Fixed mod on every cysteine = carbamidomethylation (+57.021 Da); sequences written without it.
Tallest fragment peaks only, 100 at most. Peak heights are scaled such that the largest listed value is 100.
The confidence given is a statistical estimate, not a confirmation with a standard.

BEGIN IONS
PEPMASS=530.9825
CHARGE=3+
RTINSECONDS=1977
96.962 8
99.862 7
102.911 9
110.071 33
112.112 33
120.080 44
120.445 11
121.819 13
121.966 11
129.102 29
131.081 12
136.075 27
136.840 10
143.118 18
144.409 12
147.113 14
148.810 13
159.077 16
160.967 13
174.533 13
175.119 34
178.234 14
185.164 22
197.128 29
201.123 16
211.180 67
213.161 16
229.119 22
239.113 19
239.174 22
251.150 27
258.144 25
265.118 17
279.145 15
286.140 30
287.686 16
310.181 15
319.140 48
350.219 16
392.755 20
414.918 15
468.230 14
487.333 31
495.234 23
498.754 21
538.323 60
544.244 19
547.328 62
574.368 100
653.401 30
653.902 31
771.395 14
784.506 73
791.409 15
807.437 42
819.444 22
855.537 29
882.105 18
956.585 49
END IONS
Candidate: DGIVIHTAPISALKR (0.99)
Calculated monoisotopic mass: 1589.9253 Da
Precursor mass error: +0.2 ppm
Intensity explained: 54%
Bonds covered: 8 of 14
From protein: Translation initiation factor IF-2 (infB, A0A2D3LIT6)
Location: 907-921
Species: Prevotella intermedia
Order taken from the database: D1-I3, V4-I5, P9-I10, A12-K14
Interpreted peaks:
110.071,imm. H
131.081,SA-CO internal
159.077,SA internal
175.119,y1
185.164,IV-CO internal
201.123,IS internal
213.161,IV internal
239.113,HT internal
251.150,IH internal
258.144,a3
286.140,b3
287.686,y5++
350.219,VIH internal
392.755,y7++
487.333,y4
538.323,y10-H2O++
547.328,y10++
574.368,y5
653.401,y12++
653.902,y12++ isotope
784.506,y7
807.437,b8
855.537,y8
956.585,y9

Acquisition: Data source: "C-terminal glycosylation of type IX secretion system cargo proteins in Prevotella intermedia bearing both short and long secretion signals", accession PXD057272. Sample origin: Prevotella intermedia ATCC 25611 = DSM 20706. The sample: strain: ATCC 25611; medium: brain-heart infusion and tryptic soy broth with hemin, vitamin K and cysteine; time: 24 h growth. The sample was digested using trypsin. Mass spectrometer: Orbitrap Fusion Lumos.